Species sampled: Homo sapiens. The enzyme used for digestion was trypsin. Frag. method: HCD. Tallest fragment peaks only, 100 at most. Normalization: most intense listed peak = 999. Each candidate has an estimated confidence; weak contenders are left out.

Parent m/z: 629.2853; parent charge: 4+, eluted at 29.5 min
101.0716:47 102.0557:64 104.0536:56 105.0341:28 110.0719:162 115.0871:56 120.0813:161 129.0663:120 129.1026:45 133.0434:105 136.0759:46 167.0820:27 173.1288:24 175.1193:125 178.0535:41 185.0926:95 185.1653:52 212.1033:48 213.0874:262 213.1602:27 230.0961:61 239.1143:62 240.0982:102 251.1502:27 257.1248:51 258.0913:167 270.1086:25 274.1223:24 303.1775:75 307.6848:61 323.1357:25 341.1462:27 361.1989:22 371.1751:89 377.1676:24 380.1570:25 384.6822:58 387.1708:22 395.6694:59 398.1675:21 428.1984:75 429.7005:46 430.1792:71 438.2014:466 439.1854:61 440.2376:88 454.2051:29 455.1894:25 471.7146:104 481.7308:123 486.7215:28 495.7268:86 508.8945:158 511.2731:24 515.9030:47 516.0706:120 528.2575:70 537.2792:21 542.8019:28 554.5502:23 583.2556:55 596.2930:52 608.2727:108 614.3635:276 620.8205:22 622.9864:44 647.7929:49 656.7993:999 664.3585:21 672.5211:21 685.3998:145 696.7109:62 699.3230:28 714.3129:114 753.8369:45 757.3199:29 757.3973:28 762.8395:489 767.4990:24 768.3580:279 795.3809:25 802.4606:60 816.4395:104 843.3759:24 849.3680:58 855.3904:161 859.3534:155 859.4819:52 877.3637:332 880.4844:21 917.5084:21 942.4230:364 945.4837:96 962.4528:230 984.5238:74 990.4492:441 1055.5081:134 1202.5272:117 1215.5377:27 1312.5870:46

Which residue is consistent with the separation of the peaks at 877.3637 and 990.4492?
Gap 113.0855: leucine or isoleucine (L/I), residue mass 113.0841.

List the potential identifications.
GFRGPDC[+57.0215]SLPDPC[+57.0215]LSSPC[+57.0215]AHGAR
How sure: 99%
Competing matches: none close

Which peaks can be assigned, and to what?
656.7993 y12(2+)
762.8395 y14(2+)
438.2014 y12(3+)
990.4492 b9
942.4230 y9
877.3637 b8
768.3580 y7
213.0874 internal-PD
962.4528 a9
258.0913 internal-PC[+57.0215]
110.0719 imm. H
120.0813 imm. F
855.3904 y8
508.8945 y14(3+)
859.3534 b8-H2O
1055.5081 y10
175.1193 y1
129.0663 internal-GA
1202.5272 b11
714.3129 y13(2+)
608.2727 y11(2+)
133.0434 imm. C(cam)
471.7146 y9(2+)
185.0926 internal-SP
371.1751 internal-PC[+57.0215]L
440.2376 y4
495.7268 b9(2+)
303.1775 y3
428.1984 y8(2+)
430.1792 b8-H2O(2+)
528.2575 y10(2+)
439.1854 b8(2+)
230.0961 internal-PC[+57.0215]-CO
395.6694 b7(2+)
849.3680 a8
384.6822 y7(2+)
583.2556 internal-PDPC[+57.0215]L
647.7929 y12-H2O(2+)
101.0716 internal-GA-CO
1312.5870 y12
753.8369 y14-H2O(2+)
486.7215 b9-H2O(2+)
1215.5377 y11
167.0820 internal-SP-H2O
270.1086 internal-GPD
511.2731 y5
274.1223 internal-C[+57.0215]L
361.1989 b3

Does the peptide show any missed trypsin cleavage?
No cut occurred after R3, so the count is 1.

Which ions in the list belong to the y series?
y1, y3, y4, y5, y7, y8, y9, y10, y11, y12, y13 and y14.